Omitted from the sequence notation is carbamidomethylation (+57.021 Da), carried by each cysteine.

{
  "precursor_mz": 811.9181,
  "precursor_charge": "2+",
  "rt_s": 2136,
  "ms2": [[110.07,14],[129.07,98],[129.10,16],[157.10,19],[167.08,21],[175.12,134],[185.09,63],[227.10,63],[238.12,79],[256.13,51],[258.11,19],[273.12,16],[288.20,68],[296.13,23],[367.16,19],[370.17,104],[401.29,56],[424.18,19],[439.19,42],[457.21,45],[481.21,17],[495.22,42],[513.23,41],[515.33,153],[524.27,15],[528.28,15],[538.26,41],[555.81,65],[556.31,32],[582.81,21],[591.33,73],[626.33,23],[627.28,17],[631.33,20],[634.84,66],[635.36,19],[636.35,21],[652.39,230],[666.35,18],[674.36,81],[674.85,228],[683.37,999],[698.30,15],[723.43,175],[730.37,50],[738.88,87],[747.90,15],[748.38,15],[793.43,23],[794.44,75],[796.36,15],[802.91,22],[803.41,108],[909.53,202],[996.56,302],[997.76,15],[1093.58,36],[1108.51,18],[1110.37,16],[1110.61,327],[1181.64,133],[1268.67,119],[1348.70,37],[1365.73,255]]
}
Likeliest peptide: GAEPSANSVSAHNLLR, probability 99%
Theoretical neutral mass: 1621.8172 Da
Precursor mass error: +2.7 ppm
Share of listed intensity explained: 91%
Cleavages seen: 13 of 15
Organism: Homo sapiens
Neutral mass: 1621.822 Da
Fragment ions: 683.37 is y13²⁺, 1110.61 is y10, 996.56 is y9, 1365.73 is y13, 652.39 is y5, 674.85 is y13-NH3²⁺, 909.53 is y8, 723.43 is y6, 515.33 is y4, 175.12 is y1, 1181.64 is y11, 1268.67 is y12, 803.41 is prec-NH3²⁺, 370.17 is internal-PSAN, 129.07 is b2, 738.88 is y14-H2O²⁺, 674.36 is y13-H2O²⁺, 238.12 is internal-PSA-H2O, 591.33 is y11²⁺, 288.20 is y2, 634.84 is y12²⁺, 555.81 is y10²⁺, 227.10 is internal-EP, 185.09 is internal-PS, 401.29 is y3, 256.13 is internal-PSA, 457.21 is internal-PSANS, 495.22 is b6-H2O, 513.23 is b6, 1348.70 is y13-NH3, 1093.58 is y10-NH3, 626.33 is y12-NH3²⁺, 793.43 is y7-NH3, 802.91 is prec-H2O²⁺, 167.08 is internal-PS-H2O, 582.81 is y11-NH3²⁺, 424.18 is b5-H2O, 157.10 is internal-PS-CO, 258.11 is b3, 1108.51 is b12, 627.28 is b7, 273.12 is internal-SAN, 796.36 is b9-NH3, 110.07 is imm(H)

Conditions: This one is from Homo sapiens. MS2 fragmentation method: HCD.